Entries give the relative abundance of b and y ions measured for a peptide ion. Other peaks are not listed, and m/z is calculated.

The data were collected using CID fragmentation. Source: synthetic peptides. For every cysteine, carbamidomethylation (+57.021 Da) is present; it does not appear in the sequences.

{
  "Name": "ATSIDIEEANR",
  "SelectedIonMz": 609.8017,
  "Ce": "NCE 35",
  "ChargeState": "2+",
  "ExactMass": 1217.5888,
  "mz": [173.092, 175.119, 260.124, 289.162, 309.646, 360.199, 373.208, 423.701, 480.243, 488.235, 489.242, 523.759, 574.283, 601.319, 618.284, 730.362, 731.368, 846.395, 859.404, 930.441, 959.479, 1044.484, 1046.511],
  "intensity": [1, 1, 2, 16, 2, 17, 9, 1, 2, 18, 35, 32, 5, 64, 71, 11, 37, 100, 9, 9, 17, 5, 33],
  "annotation": ["b2", "y1", "b3", "y2", "y5(2+)", "y3", "b4", "y7(2+)", "y8(2+)", "b5", "y4", "y9(2+)", "y10(2+)", "b6", "y5", "b7", "y6", "y7", "b8", "b9", "y8", "b10", "y9"]
}

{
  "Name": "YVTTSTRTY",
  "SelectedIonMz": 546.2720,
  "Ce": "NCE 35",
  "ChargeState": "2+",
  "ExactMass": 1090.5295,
  "mz": [182.081, 263.139, 270.642, 283.129, 314.158, 364.187, 405.211, 415.206, 439.230, 455.735, 464.740, 465.234, 540.278, 552.266, 627.310, 653.314, 728.357, 809.415, 829.405, 910.463, 928.473],
  "intensity": [4, 34, 1, 10, 1, 10, 1, 7, 7, 10, 2, 3, 12, 1, 18, 1, 18, 13, 100, 7, 1],
  "annotation": ["y1", "b2", "y4(2+)", "y2", "y5(2+)", "b3", "b7(2+)", "y7(2+)", "y3", "b8(2+)", "y8(2+)", "b4", "y4", "b5", "y5", "b6", "y6", "b7", "y7", "b8", "y8"]
}

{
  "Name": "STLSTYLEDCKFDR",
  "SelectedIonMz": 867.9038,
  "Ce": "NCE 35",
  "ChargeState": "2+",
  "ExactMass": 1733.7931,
  "mz": [290.146, 302.171, 389.203, 437.214, 485.208, 490.251, 541.750, 565.309, 623.282, 653.314, 673.806, 717.322, 723.334, 725.340, 766.398, 773.864, 780.848, 824.388, 840.367, 895.441, 969.409, 1010.468, 1082.494, 1170.498, 1245.557, 1298.593, 1346.604, 1433.637, 1445.662, 1546.721, 1560.689],
  "intensity": [6, 4, 3, 22, 1, 3, 7, 12, 9, 5, 23, 52, 4, 91, 6, 49, 7, 22, 77, 2, 100, 16, 96, 3, 68, 6, 31, 28, 6, 4, 34],
  "annotation": ["y2", "b3", "b4", "y3", "y7(2+)", "b5", "y8(2+)", "y4", "y9(2+)", "b6", "y10(2+)", "y11(2+)", "b12(2+)", "y5", "b7", "y12(2+)", "b13(2+)", "y13(2+)", "y6", "b8", "y7", "b9", "y8", "b10", "y9", "b11", "y10", "y11", "b12", "y12", "b13"]
}

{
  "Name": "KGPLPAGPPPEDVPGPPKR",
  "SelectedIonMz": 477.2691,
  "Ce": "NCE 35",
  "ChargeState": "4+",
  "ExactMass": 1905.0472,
  "mz": [142.092, 152.111, 166.445, 175.119, 185.452, 186.124, 198.634, 217.803, 247.160, 249.163, 250.826, 282.679, 283.176, 289.168, 303.214, 311.190, 326.200, 332.182, 359.716, 364.533, 375.735, 396.884, 400.267, 408.242, 429.235, 433.248, 448.242, 456.769, 471.921, 493.313, 497.769, 504.272, 521.290, 546.296, 554.341, 564.350, 574.318, 577.986, 578.803, 593.325, 594.822, 621.372, 628.338, 643.349, 651.394, 671.859, 676.864, 705.375, 707.378, 718.425, 750.462, 812.446, 815.477, 865.489, 866.475, 889.483, 994.532, 1091.584, 1156.600],
  "intensity": [1, 1, 1, 1, 1, 1, 1, 1, 6, 1, 1, 3, 2, 1, 1, 11, 3, 1, 24, 3, 3, 26, 1, 41, 100, 5, 27, 4, 1, 1, 4, 22, 3, 75, 2, 10, 1, 1, 3, 12, 95, 82, 1, 21, 4, 12, 1, 1, 4, 8, 1, 1, 1, 1, 1, 1, 1, 1, 1],
  "annotation": ["b3(2+)", "y2(2+)", "y4(3+)", "y1", "y5(3+)", "b2", "b4(2+)", "y6(3+)", "b5(2+)", "y4(2+)", "y7(3+)", "b6(2+)", "b3", "y8(3+)", "y2", "b7(2+)", "y6(2+)", "y9(3+)", "b8(2+)", "y10(3+)", "y7(2+)", "y11(3+)", "y3", "b9(2+)", "y12(3+)", "y8(2+)", "y13(3+)", "b10(2+)", "y14(3+)", "b5", "y9(2+)", "y15(3+)", "b11(2+)", "y10(2+)", "y5", "b6", "y17(3+)", "b18(3+)", "b12(2+)", "y18(3+)", "y11(2+)", "b7", "b13(2+)", "y12(2+)", "y6", "y13(2+)", "b14(2+)", "b15(2+)", "y14(2+)", "b8", "y7", "y16(2+)", "b9", "y8", "b18(2+)", "y18(2+)", "y9", "y10", "b12"]
}

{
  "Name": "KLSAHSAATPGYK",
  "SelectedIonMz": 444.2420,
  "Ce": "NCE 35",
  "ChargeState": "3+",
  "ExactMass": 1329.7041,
  "mz": [147.113, 165.113, 184.102, 232.629, 242.186, 269.161, 283.153, 310.176, 312.677, 348.195, 354.190, 367.198, 383.714, 397.706, 400.255, 434.238, 464.250, 466.235, 501.754, 511.275, 537.314, 545.270, 565.298, 592.807, 601.812, 624.346, 636.335, 695.383, 707.372, 766.421, 794.404, 867.468, 931.463, 1002.500, 1021.543],
  "intensity": [3, 1, 1, 1, 2, 17, 1, 2, 11, 10, 1, 2, 10, 8, 5, 9, 17, 10, 5, 4, 16, 27, 12, 68, 100, 1, 33, 1, 15, 1, 18, 1, 1, 1, 1],
  "annotation": ["y1", "b3(2+)", "y3(2+)", "y4(2+)", "b2", "b5(2+)", "y5(2+)", "y2", "b6(2+)", "b7(2+)", "y7(2+)", "y3", "b8(2+)", "y8(2+)", "b4", "b9(2+)", "y4", "y9(2+)", "y10(2+)", "b11(2+)", "b5", "y11(2+)", "y5", "b12(2+)", "y12(2+)", "b6", "y6", "b7", "y7", "b8", "y8", "b9", "y9", "y10", "b11"]
}

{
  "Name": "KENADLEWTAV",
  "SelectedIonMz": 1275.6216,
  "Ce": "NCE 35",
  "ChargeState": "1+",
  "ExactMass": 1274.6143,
  "mz": [372.188, 443.225, 476.250, 558.252, 605.293, 671.336, 718.377, 800.378, 833.404, 904.441, 986.458, 1018.484, 1087.505, 1147.527, 1158.543],
  "intensity": [3, 10, 3, 61, 3, 47, 4, 97, 2, 3, 100, 4, 70, 4, 54],
  "annotation": ["b3", "b4", "y4", "b5", "y5", "b6", "y6", "b7", "y7", "y8", "b8", "y9", "b9", "y10", "b10"]
}

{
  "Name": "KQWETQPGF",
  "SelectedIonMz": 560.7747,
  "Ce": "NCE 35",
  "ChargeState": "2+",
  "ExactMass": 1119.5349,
  "mz": [166.086, 223.108, 257.161, 320.160, 337.169, 401.198, 443.240, 448.219, 449.725, 478.235, 549.267, 572.283, 673.330, 678.309, 801.389, 864.389, 898.442, 955.463],
  "intensity": [2, 2, 1, 88, 1, 1, 4, 6, 3, 10, 6, 6, 8, 3, 100, 5, 1, 4],
  "annotation": ["y1", "y2", "b2", "y3", "b5(2+)", "b6(2+)", "b3", "y4", "b7(2+)", "b8(2+)", "y5", "b4", "b5", "y6", "b6", "y7", "b7", "b8"]
}

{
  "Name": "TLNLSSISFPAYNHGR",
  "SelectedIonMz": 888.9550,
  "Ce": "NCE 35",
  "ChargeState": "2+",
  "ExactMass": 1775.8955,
  "mz": [329.182, 369.199, 442.266, 481.236, 483.242, 524.752, 529.298, 581.294, 616.330, 646.306, 668.326, 717.343, 724.868, 729.414, 781.889, 801.899, 814.395, 816.446, 838.431, 961.464, 963.515, 1048.496, 1060.567, 1131.604, 1161.580, 1248.612, 1294.668, 1335.644, 1408.711, 1448.728, 1545.770, 1562.771, 1602.791],
  "intensity": [6, 5, 4, 1, 7, 1, 4, 8, 4, 9, 5, 9, 11, 6, 11, 4, 100, 23, 4, 40, 15, 71, 1, 1, 12, 16, 1, 10, 1, 2, 1, 1, 1],
  "annotation": ["b3", "y3", "b4", "y8(2+)", "y4", "y9(2+)", "b5", "y10(2+)", "b6", "y5", "y12(2+)", "y6", "y13(2+)", "b7", "y14(2+)", "b15(2+)", "y7", "b8", "y15(2+)", "y8", "b9", "y9", "b10", "b11", "y10", "y11", "b12", "y12", "b13", "y13", "b14", "y14", "b15"]
}

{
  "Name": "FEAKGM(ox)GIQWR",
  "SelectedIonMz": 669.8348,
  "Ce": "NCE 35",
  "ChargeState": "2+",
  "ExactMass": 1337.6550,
  "mz": [267.140, 277.118, 330.185, 348.155, 361.198, 369.168, 432.213, 476.250, 489.257, 496.261, 531.779, 533.272, 582.779, 596.301, 602.341, 659.362, 680.307, 737.329, 806.398, 850.413, 863.419, 978.471, 991.514, 1062.551, 1164.551, 1191.594],
  "intensity": [1, 12, 1, 8, 6, 1, 1, 5, 13, 17, 100, 6, 1, 7, 2, 14, 3, 1, 6, 6, 66, 3, 7, 10, 4, 1],
  "annotation": ["b5(2+)", "b2", "y5(2+)", "b3", "y2", "b7(2+)", "y7(2+)", "b4", "y3", "y8(2+)", "y9(2+)", "b5", "b10(2+)", "y10(2+)", "y4", "y5", "b6", "b7", "y6", "b8", "y7", "b9", "y8", "y9", "b10", "y10"]
}

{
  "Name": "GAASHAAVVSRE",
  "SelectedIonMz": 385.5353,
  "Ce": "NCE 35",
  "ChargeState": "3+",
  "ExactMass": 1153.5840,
  "mz": [129.066, 148.060, 196.100, 200.103, 245.635, 248.119, 283.638, 287.135, 295.169, 304.162, 330.687, 333.172, 366.206, 391.194, 424.194, 426.222, 434.735, 478.251, 490.262, 495.231, 504.273, 513.770, 549.289, 566.268, 589.330, 660.367, 665.337, 731.405, 764.405, 868.464],
  "intensity": [5, 1, 1, 1, 16, 1, 7, 1, 6, 2, 1, 20, 2, 14, 1, 1, 2, 11, 27, 1, 3, 100, 1, 11, 5, 1, 13, 1, 1, 1],
  "annotation": ["b2", "y1", "y3(2+)", "b3", "y4(2+)", "b6(2+)", "b7(2+)", "b4", "y5(2+)", "y2", "y6(2+)", "b8(2+)", "y7(2+)", "y3", "b5", "b10(2+)", "y8(2+)", "y9(2+)", "y4", "b6", "b11(2+)", "y10(2+)", "y11(2+)", "b7", "y5", "y6", "b8", "y7", "b9", "y8"]
}

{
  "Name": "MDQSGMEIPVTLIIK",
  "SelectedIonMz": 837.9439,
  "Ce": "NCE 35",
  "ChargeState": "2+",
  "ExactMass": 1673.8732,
  "mz": [247.075, 260.197, 373.281, 375.133, 392.271, 448.813, 462.165, 486.365, 513.334, 519.187, 587.413, 607.365, 650.227, 686.481, 714.910, 772.424, 779.270, 783.534, 892.354, 896.618, 989.407, 1025.661, 1088.475, 1156.701, 1189.523, 1213.722, 1300.755, 1302.607, 1415.691, 1528.775],
  "intensity": [2, 5, 7, 6, 2, 3, 4, 6, 3, 5, 12, 4, 18, 4, 7, 11, 25, 100, 39, 27, 3, 35, 12, 9, 4, 13, 10, 11, 15, 8],
  "annotation": ["b2", "y2", "y3", "b3", "y7(2+)", "y8(2+)", "b4", "y4", "y9(2+)", "b5", "y5", "y11(2+)", "b6", "y6", "y13(2+)", "y14(2+)", "b7", "y7", "b8", "y8", "b9", "y9", "b10", "y10", "b11", "y11", "y12", "b12", "b13", "b14"]
}

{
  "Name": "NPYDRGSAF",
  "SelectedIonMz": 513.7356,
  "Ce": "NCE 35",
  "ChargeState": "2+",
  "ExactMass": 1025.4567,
  "mz": [166.086, 212.103, 237.123, 269.143, 324.155, 352.162, 375.166, 381.177, 395.678, 408.188, 431.196, 456.714, 490.193, 537.278, 646.294, 652.305, 703.316, 790.348, 815.368, 861.385, 912.421],
  "intensity": [22, 5, 16, 1, 1, 1, 11, 2, 5, 36, 34, 100, 5, 5, 4, 25, 2, 11, 25, 22, 2],
  "annotation": ["y1", "b2", "y2", "y5(2+)", "y3", "b6(2+)", "b3", "y4", "b7(2+)", "y7(2+)", "b8(2+)", "y8(2+)", "b4", "y5", "b5", "y6", "b6", "b7", "y7", "b8", "y8"]
}

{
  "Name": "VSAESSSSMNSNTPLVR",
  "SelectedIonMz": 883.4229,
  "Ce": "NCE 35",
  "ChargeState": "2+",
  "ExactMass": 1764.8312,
  "mz": [258.145, 274.187, 387.187, 387.271, 474.219, 484.324, 516.269, 561.251, 585.372, 603.301, 646.817, 648.284, 690.333, 699.415, 735.316, 754.854, 786.447, 790.373, 833.889, 866.356, 900.490, 980.399, 1031.530, 1067.431, 1118.562, 1181.474, 1205.594, 1282.522, 1292.626, 1379.574, 1379.658, 1492.658, 1508.701, 1579.738, 1591.727, 1666.770],
  "intensity": [1, 4, 7, 7, 3, 100, 1, 2, 33, 1, 1, 3, 3, 22, 3, 6, 31, 10, 3, 34, 48, 13, 27, 8, 34, 12, 27, 39, 21, 20, 20, 5, 1, 1, 15, 1],
  "annotation": ["b3", "y2", "b4", "y3", "b5", "y4", "y9(2+)", "b6", "y5", "y11(2+)", "y12(2+)", "b7", "y13(2+)", "y6", "b8", "y14(2+)", "y7", "y15(2+)", "y16(2+)", "b9", "y8", "b10", "y9", "b11", "y10", "b12", "y11", "b13", "y12", "b14", "y13", "b15", "y14", "y15", "b16", "y16"]
}